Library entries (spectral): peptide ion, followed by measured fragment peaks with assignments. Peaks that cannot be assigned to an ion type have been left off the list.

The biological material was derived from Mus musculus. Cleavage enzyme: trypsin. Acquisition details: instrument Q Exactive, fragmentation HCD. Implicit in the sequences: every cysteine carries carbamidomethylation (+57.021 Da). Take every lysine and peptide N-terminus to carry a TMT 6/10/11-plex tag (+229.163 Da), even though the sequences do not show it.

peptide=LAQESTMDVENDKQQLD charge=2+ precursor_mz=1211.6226
1563.727;4 (b12 isotope)
1562.722;3 (b12)
1333.649;3 (b10)
1299.676;4 (y9-H2O)
1202.610;4 (precursor-H2O++)
1105.540;15 (b8)
1088.561;3 (b15++)
1071.565;4 (y7-H2O)
1025.024;5 (b14++ isotope)
1024.523;3 (b14++)
972.500;2 (b7-H2O)
960.492;3 (b13++)
957.520;3 (y6-H2O)
842.496;7 (y5-H2O)
841.461;3 (b6-H2O)
758.425;6 (b5)
740.416;2 (b5-H2O)
671.392;19 (b4)
643.398;9 (a4)
614.382;2 (int. KQQ)
542.350;19 (b3)
514.355;7 (a3)
486.323;4 (int. KQ)
414.291;25 (b2)
386.297;5 (a2)
343.254;37 (b1)
315.259;24 (a1)
230.170;100 (whole tag)
Reliability: 90%

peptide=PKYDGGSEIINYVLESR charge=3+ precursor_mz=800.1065
1437.741;15 (y13 isotope)
1436.742;13 (y13)
993.536;15 (y8)
898.484;9 (b12++)
880.453;24 (y7)
817.456;30 (b11++ isotope)
816.954;25 (b11++)
766.410;8 (y6)
759.933;15 (b10++)
703.390;38 (b9++)
646.849;75 (b8++)
637.843;10 (b8-H2O++)
603.347;12 (y5)
582.327;16 (b7++)
504.278;12 (y4)
481.790;100 (b4++)
391.195;9 (y3)
342.744;8 (b2++)
262.151;60 (y2)
245.125;10 (y2-NH3)
230.170;76 (whole tag)
228.135;8 (int. IN)
175.119;26 (y1)
158.093;12 (y1-NH3)
136.076;17 (imm. Y)
Reliability: 99%

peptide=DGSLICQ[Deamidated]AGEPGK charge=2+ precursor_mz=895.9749
1261.593;10 (b10)
1233.599;5 (a10)
1189.607;3 (y9)
1132.550;7 (b9)
1076.524;11 (y8)
1075.526;7 (b8)
1004.488;9 (b7)
916.493;3 (y7)
886.962;2 (precursor-H2O++)
875.452;10 (b6)
787.452;16 (y6)
716.417;23 (y5)
715.417;19 (b5)
687.423;9 (a5)
659.389;6 (y4)
641.379;2 (y4-H2O)
602.334;38 (b4)
584.326;5 (b4-H2O)
574.340;20 (a4)
530.350;100 (y3)
489.251;30 (b3)
471.240;2 (b3-H2O)
461.256;11 (a3)
433.298;8 (y2)
402.219;6 (b2)
376.276;39 (y1)
345.197;26 (b1)
230.170;73 (whole tag)
Reliability: 99%

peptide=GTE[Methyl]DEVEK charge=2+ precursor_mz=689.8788
1003.480;14 (b7)
975.484;5 (a7)
874.435;13 (b6)
848.454;7 (y5)
846.442;4 (a6)
775.367;35 (b5)
747.374;9 (a5)
733.430;25 (y4)
715.422;6 (y4-H2O)
681.375;9 (precursor-H2O++ isotope)
680.871;7 (precursor-H2O++)
646.325;67 (b4)
604.388;19 (y3)
531.299;10 (b3)
505.319;25 (y2)
503.302;7 (a3)
487.309;4 (y2-H2O)
388.240;20 (b2)
376.276;49 (y1)
360.244;11 (a2)
287.192;15 (b1)
259.197;8 (a1)
230.171;100 (whole tag)
Reliability: 90%

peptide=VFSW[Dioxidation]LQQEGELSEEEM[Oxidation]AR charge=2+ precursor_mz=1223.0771
1465.722;5 (b10)
1279.654;5 (b8)
1191.579;19 (precursor-CH4SO++ isotope)
1191.081;9 (precursor-CH4SO++)
1150.610;4 (b7)
1102.502;11 (y10-CH4SO)
1022.551;10 (b6)
916.437;8 (y8-CH4SO)
894.492;9 (b5)
866.499;5 (a5)
803.353;6 (y7-CH4SO)
781.408;19 (b4)
763.397;3 (b4-H2O)
753.414;10 (a4)
587.278;10 (y5-CH4SO)
563.338;10 (b3)
535.346;3 (a3)
476.307;19 (b2)
458.236;10 (y4-CH4SO)
448.313;9 (a2)
329.239;52 (b1)
329.194;13 (y3-CH4SO)
301.244;41 (a1)
246.156;6 (y2)
230.170;100 (whole tag)
175.119;16 (y1)
158.093;7 (y1-NH3)
120.081;6 (imm. F)
112.087;3 (imm. R-NH3)
Reliability: 90%